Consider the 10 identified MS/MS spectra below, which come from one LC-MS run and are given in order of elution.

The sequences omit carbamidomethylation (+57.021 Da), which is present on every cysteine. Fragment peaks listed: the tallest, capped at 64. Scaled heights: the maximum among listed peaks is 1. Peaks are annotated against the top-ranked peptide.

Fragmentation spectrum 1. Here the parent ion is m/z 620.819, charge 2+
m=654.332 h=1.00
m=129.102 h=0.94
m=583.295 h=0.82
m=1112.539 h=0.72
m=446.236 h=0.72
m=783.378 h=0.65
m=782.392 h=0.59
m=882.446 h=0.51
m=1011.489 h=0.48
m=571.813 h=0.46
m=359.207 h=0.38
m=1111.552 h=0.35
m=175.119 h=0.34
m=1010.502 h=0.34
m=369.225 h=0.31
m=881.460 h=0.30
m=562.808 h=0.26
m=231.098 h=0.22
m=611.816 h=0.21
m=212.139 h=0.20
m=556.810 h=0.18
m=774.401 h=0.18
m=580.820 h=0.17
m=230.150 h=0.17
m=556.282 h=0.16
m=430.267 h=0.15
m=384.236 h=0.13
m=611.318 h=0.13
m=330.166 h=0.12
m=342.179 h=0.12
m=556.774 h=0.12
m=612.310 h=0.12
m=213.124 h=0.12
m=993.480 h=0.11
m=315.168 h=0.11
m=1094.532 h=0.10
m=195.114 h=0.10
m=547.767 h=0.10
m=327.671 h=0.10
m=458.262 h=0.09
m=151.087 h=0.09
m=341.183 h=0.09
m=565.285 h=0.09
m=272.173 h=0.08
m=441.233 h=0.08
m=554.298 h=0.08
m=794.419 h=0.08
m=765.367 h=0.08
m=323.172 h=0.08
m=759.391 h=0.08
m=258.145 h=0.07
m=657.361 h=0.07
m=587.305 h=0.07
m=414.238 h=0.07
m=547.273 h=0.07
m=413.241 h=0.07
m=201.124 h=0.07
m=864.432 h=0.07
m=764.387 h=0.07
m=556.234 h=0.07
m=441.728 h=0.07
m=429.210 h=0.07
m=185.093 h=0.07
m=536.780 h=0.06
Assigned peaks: 175.119 y1 | 359.207 y3 | 446.236 y4 | 583.295 y5 | 654.332 y6 | 327.671 y6 2+ | 783.378 y7 | 441.728 y8 2+ | 1011.489 y9 | 1112.539 y10 | 556.774 y10 2+ | 230.150 b2 | 458.262 b4 | 587.305 b5 | 882.446 b8 | 342.179 y3-NH3 | 429.210 y4-NH3 | 565.285 y5-H2O | 765.367 y7-H2O | 993.480 y9-H2O | 1094.532 y10-H2O | 547.767 y10-H2O 2+ | 212.139 b2-H2O | 213.124 b2-NH3 | 341.183 b3-H2O | 441.233 b4-NH3 | 864.432 b8-H2O | 430.267 a4 | 611.816 parent-H2O 2+ | 612.310 parent-NH3 2+ | 185.093 SP internal | 231.098 TE internal | 330.166 TEV internal
Best candidate: KTEVQ(+0.98)AHSPSR [0.90]; alternatively KTEVQAHSPSR as its M+1 isotope [0.05]
Cleavages seen: 9 of 10
Species: Homo sapiens
Order not fixed by the main ion series: P9-S10

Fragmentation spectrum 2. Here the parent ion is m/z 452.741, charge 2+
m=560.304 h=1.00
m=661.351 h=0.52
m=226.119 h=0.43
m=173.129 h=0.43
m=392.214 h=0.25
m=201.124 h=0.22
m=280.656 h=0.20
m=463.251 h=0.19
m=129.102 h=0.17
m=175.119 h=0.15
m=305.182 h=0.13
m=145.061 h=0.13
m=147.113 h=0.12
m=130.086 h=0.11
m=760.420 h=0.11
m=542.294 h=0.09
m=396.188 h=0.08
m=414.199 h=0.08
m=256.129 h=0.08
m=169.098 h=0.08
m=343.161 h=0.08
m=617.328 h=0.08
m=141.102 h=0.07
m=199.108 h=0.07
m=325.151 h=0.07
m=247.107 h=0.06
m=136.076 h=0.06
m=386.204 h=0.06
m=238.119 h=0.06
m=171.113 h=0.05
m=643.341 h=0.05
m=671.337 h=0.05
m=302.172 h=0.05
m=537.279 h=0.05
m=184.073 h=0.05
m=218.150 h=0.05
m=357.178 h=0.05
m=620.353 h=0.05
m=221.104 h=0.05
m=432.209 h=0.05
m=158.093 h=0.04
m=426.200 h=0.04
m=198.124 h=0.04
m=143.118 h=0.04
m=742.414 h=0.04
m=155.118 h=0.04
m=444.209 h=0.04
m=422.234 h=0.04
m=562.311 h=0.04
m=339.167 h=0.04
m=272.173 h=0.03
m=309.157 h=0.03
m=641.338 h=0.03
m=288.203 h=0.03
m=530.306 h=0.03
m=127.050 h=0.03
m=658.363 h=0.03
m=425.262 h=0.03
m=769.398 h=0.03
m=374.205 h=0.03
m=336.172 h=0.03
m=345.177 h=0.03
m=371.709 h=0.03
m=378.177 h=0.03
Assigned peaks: 147.113 y1 | 218.150 y2 | 305.182 y3 | 392.214 y4 | 463.251 y5 | 560.304 y6 | 280.656 y6 2+ | 661.351 y7 | 760.420 y8 | 145.061 b1 | 345.177 b3 | 129.102 y1-H2O | 130.086 y1-NH3 | 201.124 y2-NH3 | 374.205 y4-H2O | 542.294 y6-H2O | 643.341 y7-H2O | 742.414 y8-H2O | 371.709 y8-H2O 2+ | 226.119 b2-H2O | 141.102 PA-CO internal | 169.098 PA internal | 171.113 TP-CO internal | 199.108 TP internal | 238.119 PAS-H2O internal | 256.129 PAS internal | 343.161 PASS internal | 357.178 TPAS internal | 414.199 PASSA internal
Best candidate: (+43.01)-TVTPASSAK [0.99]
Cleavages seen: 8 of 8
Species: Homo sapiens
Order not fixed by the main ion series: none

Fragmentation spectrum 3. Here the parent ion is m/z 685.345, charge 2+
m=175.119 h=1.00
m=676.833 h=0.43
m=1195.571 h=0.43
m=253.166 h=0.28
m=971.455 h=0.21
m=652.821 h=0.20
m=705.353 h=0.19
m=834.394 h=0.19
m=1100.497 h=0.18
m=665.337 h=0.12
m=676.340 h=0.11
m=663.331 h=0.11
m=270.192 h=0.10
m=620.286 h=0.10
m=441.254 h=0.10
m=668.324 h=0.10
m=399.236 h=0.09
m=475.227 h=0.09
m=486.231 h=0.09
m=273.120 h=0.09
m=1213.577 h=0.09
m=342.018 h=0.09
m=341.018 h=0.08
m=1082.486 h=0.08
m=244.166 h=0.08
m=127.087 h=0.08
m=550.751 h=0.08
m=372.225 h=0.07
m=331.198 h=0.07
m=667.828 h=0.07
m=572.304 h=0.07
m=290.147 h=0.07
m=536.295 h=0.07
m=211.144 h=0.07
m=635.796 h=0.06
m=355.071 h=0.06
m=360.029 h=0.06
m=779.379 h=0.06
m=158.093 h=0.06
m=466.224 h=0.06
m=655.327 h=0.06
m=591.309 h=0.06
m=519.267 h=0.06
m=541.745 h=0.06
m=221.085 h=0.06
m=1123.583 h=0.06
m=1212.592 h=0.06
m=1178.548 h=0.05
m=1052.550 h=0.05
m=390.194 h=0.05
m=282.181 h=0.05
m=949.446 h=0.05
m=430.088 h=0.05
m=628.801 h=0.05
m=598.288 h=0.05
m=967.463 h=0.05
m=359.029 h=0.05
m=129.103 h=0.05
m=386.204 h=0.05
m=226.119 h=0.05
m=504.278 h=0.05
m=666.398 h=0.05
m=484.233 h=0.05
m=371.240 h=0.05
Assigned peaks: 175.119 y1 | 290.147 y2 | 504.278 y4 | 591.309 y5 | 705.353 y6 | 834.394 y7 | 971.455 y8 | 486.231 y8 2+ | 1100.497 y9 | 550.751 y9 2+ | 628.801 y10 2+ | 270.192 b2 | 399.236 b3 | 536.295 b4 | 665.337 b5 | 779.379 b6 | 390.194 b6 2+ | 967.463 b8 | 484.233 b8 2+ | 1195.571 b10 | 598.288 b10 2+ | 158.093 y1-NH3 | 273.120 y2-NH3 | 386.204 y3-NH3 | 1082.486 y9-H2O | 541.745 y9-H2O 2+ | 620.286 y10-NH3 2+ | 253.166 b2-NH3 | 519.267 b4-NH3 | 949.446 b8-H2O | 475.227 b8-H2O 2+ | 1178.548 b10-NH3 | 371.240 a3 | 676.340 parent-H2O 2+ | 676.833 parent-NH3 2+
Best candidate: LREHENSTLDR [0.99]
Cleavages seen: 10 of 10
Species: Homo sapiens
Order not fixed by the main ion series: none

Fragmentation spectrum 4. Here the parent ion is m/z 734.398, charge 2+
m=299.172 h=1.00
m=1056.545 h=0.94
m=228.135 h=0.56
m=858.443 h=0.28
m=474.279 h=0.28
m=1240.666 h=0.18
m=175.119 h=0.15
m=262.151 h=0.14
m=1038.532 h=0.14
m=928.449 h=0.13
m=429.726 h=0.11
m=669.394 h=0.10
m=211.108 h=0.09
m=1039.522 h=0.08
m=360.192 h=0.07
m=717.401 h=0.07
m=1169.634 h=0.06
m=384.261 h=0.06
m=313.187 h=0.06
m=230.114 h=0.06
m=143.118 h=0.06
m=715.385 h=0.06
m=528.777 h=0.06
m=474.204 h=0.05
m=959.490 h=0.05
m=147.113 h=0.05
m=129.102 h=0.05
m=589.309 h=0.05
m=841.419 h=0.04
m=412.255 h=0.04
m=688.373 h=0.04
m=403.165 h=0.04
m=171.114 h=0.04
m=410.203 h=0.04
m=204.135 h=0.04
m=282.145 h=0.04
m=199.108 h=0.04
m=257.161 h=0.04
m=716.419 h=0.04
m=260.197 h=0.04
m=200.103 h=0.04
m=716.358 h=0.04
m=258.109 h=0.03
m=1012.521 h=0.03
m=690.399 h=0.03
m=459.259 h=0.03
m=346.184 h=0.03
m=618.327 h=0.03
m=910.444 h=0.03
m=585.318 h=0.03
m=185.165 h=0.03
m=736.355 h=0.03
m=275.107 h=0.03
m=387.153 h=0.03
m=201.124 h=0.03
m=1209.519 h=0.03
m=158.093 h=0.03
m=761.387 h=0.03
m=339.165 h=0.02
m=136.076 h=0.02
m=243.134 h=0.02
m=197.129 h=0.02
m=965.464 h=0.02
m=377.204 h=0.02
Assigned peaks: 147.113 y1 | 474.279 y4 | 589.309 y5 | 761.387 y7 | 858.443 y8 | 429.726 y8 2+ | 959.490 y9 | 1056.545 y10 | 528.777 y10 2+ | 1169.634 y11 | 585.318 y11 2+ | 1240.666 y12 | 228.135 b2 | 299.172 b3 | 412.255 b4 | 129.102 y1-H2O | 841.419 y8-NH3 | 1038.532 y10-H2O | 1039.522 y10-NH3 | 211.108 b2-NH3 | 282.145 b3-NH3 | 384.261 a4 | 171.114 PT-CO internal | 199.108 PT internal | 200.103 QA internal | 313.187 QAL internal
Best candidate: VQALPTPATN(+0.98)GNRK [0.99]
Cleavages seen: 9 of 13
Species: Homo sapiens
Order not fixed by the main ion series: V1-Q2, A8-T9, G11-R13

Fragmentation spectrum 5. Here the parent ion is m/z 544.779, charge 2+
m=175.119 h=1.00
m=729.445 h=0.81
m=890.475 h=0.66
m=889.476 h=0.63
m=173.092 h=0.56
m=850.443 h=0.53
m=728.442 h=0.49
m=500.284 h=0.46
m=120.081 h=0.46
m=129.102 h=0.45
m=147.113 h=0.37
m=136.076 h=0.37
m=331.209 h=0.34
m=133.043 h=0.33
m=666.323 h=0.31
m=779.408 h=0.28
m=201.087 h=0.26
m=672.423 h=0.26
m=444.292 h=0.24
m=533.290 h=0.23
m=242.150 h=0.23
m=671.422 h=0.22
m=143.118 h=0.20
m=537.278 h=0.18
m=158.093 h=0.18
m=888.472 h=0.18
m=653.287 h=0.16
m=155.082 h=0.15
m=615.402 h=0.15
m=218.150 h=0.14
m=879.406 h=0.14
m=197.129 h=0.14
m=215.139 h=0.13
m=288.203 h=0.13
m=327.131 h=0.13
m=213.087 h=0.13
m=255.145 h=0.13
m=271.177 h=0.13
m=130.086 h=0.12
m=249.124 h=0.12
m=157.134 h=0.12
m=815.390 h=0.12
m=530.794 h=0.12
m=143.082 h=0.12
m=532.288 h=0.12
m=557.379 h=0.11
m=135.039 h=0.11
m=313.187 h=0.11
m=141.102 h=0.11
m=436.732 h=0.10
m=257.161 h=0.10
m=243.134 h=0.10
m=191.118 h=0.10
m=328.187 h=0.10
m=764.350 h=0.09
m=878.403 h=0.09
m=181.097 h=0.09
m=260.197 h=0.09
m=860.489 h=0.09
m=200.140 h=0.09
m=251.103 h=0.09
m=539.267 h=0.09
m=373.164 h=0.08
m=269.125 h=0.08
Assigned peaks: 175.119 y1 | 331.209 y3 | 444.292 y4 | 557.379 y5 | 671.422 y7 | 728.442 y8 | 888.472 y9 | 201.087 b2 | 158.093 y1-NH3 | 257.161 y2-NH3 | 173.092 a2 | 133.043 imm. C(cam)
Best candidate: AQ(+0.98)CGGGLLGVR [0.99]
Cleavages seen: 7 of 10
Species: Homo sapiens
Order not fixed by the main ion series: A1-Q2, G9-V10

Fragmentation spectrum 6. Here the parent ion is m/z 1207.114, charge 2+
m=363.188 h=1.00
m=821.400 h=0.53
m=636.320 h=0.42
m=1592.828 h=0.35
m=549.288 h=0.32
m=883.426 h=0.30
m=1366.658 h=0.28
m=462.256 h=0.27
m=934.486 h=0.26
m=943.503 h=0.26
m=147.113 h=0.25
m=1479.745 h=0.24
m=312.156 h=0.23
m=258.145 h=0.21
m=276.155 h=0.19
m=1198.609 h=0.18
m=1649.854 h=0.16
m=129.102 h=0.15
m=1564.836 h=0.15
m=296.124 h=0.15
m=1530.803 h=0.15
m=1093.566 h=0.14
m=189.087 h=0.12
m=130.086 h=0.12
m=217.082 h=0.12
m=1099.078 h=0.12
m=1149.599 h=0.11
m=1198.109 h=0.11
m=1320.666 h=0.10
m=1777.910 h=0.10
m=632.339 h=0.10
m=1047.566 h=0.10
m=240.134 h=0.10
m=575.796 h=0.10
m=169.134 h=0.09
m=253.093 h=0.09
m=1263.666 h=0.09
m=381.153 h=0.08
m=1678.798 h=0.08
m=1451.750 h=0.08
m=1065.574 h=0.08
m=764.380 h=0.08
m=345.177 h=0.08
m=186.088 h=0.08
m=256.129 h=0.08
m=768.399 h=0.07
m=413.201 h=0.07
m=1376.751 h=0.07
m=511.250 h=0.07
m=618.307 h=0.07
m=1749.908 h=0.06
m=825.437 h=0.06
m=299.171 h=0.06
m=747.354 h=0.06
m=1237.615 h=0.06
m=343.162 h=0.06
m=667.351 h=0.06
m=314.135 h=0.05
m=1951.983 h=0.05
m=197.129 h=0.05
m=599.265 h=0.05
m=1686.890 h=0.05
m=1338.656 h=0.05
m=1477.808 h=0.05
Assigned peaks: 147.113 y1 | 276.155 y2 | 363.188 y3 | 462.256 y4 | 549.288 y5 | 636.320 y6 | 764.380 y7 | 821.400 y8 | 934.486 y9 | 1047.566 y10 | 1320.666 y13 | 1530.803 y15 | 1686.890 y16 | 943.503 y18 2+ | 1099.078 y21 2+ | 1149.599 y22 2+ | 217.082 b2 | 314.135 b3 | 413.201 b4 | 599.265 b6 | 883.426 b8 | 1093.566 b10 | 575.796 b11 2+ | 1237.615 b12 | 1366.658 b13 | 1479.745 b14 | 1592.828 b15 | 1649.854 b16 | 825.437 b16 2+ | 1777.910 b17 | 1951.983 b19 | 129.102 y1-H2O | 130.086 y1-NH3 | 258.145 y2-H2O | 345.177 y3-H2O | 618.307 y6-H2O | 747.354 y7-NH3 | 296.124 b3-H2O | 189.087 a2 | 1065.574 a10 | 1451.750 a14 | 1564.836 a15 | 1749.908 a17 | 1198.109 parent-H2O 2+ | 1198.609 parent-NH3 2+ | 169.134 PV-CO internal | 186.088 GQ internal | 197.129 PV internal | 299.171 LGQ internal | 312.156 PVD internal | 511.250 PVDAQ internal | 667.351 PVDAQR internal
Best candidate: DTPVDAQRPIGSEILGQSSVSEK [0.99]
Cleavages seen: 21 of 22
Species: Homo sapiens
Order not fixed by the main ion series: P9-I10

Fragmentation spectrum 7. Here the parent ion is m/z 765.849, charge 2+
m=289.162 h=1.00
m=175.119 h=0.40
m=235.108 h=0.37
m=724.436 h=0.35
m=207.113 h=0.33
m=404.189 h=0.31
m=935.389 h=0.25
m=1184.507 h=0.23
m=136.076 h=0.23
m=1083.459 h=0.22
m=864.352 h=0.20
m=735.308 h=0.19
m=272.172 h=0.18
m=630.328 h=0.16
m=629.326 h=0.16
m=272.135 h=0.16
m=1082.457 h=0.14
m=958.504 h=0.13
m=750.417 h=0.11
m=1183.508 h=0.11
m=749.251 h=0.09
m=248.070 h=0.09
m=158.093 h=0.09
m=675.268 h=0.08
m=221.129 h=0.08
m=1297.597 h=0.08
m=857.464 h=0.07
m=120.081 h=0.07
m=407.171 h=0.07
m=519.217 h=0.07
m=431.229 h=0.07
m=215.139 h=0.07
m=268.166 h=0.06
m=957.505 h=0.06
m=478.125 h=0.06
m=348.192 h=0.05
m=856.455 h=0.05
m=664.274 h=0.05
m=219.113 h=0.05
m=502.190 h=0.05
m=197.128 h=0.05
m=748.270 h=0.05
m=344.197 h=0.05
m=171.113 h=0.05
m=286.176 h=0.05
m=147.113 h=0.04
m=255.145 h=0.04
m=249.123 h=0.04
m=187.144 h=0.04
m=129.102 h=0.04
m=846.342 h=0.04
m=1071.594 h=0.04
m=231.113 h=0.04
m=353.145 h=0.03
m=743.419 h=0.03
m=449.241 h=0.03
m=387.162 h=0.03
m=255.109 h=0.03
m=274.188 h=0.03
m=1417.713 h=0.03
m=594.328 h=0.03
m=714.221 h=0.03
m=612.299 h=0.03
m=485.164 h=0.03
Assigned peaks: 175.119 y1 | 664.274 y5 | 735.308 y6 | 864.352 y7 | 935.389 y8 | 1082.457 y9 | 1183.508 y10 | 235.108 b2 | 348.192 b3 | 449.241 b4 | 158.093 y1-NH3 | 846.342 y7-H2O | 431.229 b4-H2O | 207.113 a2 | 268.166 ALT-H2O internal | 286.176 ALT internal | 120.081 imm. F | 136.076 imm. Y
Best candidate: YALTFAEAQ(+0.98)EACR [0.99]
Cleavages seen: 8 of 12
Species: Homo sapiens
Order not fixed by the main ion series: Y1-A2, Q9-C12

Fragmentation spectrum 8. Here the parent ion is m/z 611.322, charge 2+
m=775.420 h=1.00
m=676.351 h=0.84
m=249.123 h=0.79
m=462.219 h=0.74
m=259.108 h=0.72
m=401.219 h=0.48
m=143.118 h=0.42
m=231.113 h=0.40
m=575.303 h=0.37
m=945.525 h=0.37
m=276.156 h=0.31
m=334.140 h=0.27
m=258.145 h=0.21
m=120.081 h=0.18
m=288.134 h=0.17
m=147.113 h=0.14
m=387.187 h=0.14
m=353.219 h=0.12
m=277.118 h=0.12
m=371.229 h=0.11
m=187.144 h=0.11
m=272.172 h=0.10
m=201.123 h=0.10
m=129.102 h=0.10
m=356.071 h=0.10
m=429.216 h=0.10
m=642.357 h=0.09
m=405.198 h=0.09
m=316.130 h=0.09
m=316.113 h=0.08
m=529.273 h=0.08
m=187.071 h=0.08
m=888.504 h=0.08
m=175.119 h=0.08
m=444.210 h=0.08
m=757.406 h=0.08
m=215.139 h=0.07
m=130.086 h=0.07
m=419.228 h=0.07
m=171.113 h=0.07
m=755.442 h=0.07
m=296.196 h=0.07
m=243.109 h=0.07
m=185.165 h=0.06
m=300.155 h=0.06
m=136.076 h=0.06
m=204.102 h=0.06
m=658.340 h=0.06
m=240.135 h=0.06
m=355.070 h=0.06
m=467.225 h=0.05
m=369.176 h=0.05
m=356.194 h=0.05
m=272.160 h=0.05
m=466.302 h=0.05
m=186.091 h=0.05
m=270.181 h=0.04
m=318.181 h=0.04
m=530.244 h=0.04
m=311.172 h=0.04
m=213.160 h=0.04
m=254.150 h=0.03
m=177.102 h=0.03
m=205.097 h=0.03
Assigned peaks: 147.113 y1 | 276.156 y2 | 405.198 y3 | 462.219 y4 | 575.303 y5 | 676.351 y6 | 775.420 y7 | 888.504 y8 | 945.525 y9 | 277.118 b2 | 334.140 b3 | 129.102 y1-H2O | 130.086 y1-NH3 | 258.145 y2-H2O | 387.187 y3-H2O | 444.210 y4-H2O | 658.340 y6-H2O | 757.406 y7-H2O | 259.108 b2-H2O | 316.130 b3-H2O | 429.216 b4-H2O | 249.123 a2 | 143.118 GI-CO internal | 171.113 GI internal | 177.102 FG-CO internal | 185.165 IV-CO internal | 187.071 GE internal | 187.144 TI-CO internal | 201.123 VT internal | 205.097 FG internal | 213.160 IV internal | 215.139 TI internal | 254.150 TIG-H2O internal | 270.181 GIV internal | 272.160 TIG internal | 300.155 IGE internal | 316.113 GEE internal | 318.181 FGI internal | 371.229 GIVT internal | 120.081 imm. F
Best candidate: Q(+0.98)FGIVTIGEEK [0.99]
Cleavages seen: 9 of 10
Species: Homo sapiens
Order not fixed by the main ion series: Q1-F2

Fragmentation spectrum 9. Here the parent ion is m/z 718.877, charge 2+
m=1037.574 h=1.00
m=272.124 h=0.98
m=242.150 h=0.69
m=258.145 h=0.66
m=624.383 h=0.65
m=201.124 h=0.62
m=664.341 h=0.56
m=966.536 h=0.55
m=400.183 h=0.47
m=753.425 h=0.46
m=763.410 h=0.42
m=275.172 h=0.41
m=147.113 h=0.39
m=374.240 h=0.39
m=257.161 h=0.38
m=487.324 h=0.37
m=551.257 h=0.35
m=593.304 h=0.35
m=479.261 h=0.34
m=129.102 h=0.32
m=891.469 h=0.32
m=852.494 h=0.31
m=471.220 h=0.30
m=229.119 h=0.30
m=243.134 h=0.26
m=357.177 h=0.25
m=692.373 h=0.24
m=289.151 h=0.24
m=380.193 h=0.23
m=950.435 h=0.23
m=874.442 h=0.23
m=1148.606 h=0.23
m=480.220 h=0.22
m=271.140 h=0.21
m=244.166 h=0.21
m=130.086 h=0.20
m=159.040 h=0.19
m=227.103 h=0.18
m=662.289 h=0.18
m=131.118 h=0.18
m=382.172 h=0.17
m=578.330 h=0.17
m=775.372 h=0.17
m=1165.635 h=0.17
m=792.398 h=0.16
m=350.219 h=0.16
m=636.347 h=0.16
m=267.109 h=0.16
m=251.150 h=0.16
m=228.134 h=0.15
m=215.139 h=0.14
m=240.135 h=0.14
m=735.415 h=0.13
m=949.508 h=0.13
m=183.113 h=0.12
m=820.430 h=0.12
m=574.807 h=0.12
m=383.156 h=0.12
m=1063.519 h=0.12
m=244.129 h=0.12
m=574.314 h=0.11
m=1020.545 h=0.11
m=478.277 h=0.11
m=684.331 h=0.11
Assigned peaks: 147.113 y1 | 275.172 y2 | 374.240 y3 | 487.324 y4 | 624.383 y5 | 753.425 y6 | 852.494 y7 | 966.536 y8 | 1037.574 y9 | 1165.635 y10 | 159.040 b1 | 272.124 b2 | 400.183 b3 | 471.220 b4 | 684.331 b6 | 950.435 b8 | 1063.519 b9 | 129.102 y1-H2O | 130.086 y1-NH3 | 257.161 y2-H2O | 258.145 y2-NH3 | 735.415 y6-H2O | 949.508 y8-NH3 | 1020.545 y9-NH3 | 1148.606 y10-NH3 | 574.314 y10-H2O 2+ | 574.807 y10-NH3 2+ | 382.172 b3-H2O | 383.156 b3-NH3 | 244.129 a2 | 201.124 VE-CO internal | 228.134 VQ internal | 229.119 VE internal | 242.150 LQ internal | 251.150 HL internal | 267.109 EH internal | 350.219 HLV internal | 380.193 EHL internal | 478.277 HLVQ internal | 479.261 VEHL internal | 480.220 NVEH internal
Best candidate: (+43.01)-DLQANVEHLVQK [0.99]
Cleavages seen: 11 of 11
Species: Homo sapiens
Order not fixed by the main ion series: none

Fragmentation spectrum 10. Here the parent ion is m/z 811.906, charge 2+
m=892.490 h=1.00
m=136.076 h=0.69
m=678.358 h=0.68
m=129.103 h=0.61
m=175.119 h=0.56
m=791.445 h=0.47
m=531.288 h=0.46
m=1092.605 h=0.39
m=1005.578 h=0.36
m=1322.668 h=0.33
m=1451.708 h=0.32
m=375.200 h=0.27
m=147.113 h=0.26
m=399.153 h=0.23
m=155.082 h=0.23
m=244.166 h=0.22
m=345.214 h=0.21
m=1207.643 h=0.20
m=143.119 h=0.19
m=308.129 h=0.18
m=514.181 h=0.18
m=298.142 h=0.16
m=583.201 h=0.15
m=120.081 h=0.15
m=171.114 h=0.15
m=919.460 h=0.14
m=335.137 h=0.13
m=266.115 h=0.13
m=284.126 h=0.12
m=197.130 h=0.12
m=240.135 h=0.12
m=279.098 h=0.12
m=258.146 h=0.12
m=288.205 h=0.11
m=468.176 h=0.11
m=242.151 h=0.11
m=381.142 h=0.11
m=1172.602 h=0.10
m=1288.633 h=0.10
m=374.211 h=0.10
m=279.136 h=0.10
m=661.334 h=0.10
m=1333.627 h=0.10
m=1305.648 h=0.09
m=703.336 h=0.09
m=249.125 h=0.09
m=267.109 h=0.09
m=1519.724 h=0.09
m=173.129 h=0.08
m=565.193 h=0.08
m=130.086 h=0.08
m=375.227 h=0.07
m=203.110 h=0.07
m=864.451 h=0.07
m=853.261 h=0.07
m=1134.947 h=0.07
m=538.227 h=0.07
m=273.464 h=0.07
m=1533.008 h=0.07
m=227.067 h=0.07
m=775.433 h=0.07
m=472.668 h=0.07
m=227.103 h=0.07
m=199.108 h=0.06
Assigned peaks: 175.119 y1 | 375.200 y3 | 531.288 y5 | 678.358 y6 | 791.445 y7 | 892.490 y8 | 1005.578 y9 | 1092.605 y10 | 1207.643 y11 | 1322.668 y12 | 1451.708 y13 | 661.334 y6-NH3 | 1305.648 y12-NH3 | 284.126 b2-NH3 | 399.153 b3-NH3 | 514.181 b4-NH3 | 143.119 VA-CO internal | 171.114 VA internal | 120.081 imm. F
Best candidate: (+43.01)-KEDDSLTIFGVAER [0.99]
Cleavages seen: 11 of 13
Species: Homo sapiens
Order not fixed by the main ion series: G10-V11, A12-E13

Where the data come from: Source organism: Homo sapiens. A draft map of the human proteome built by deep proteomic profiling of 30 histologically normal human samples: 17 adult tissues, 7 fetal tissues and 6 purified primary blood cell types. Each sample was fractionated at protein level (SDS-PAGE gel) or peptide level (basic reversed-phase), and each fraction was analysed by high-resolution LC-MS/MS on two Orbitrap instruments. Experimental condition: clinical group: histologically normal; time: fetal; material: brain; extract: basic reversed-phase peptide fractionation; method: basic reversed-phase fractionation, LTQ Orbitrap Elite; fraction: 02. The digestion used trypsin. Method used for fragmentation: HCD.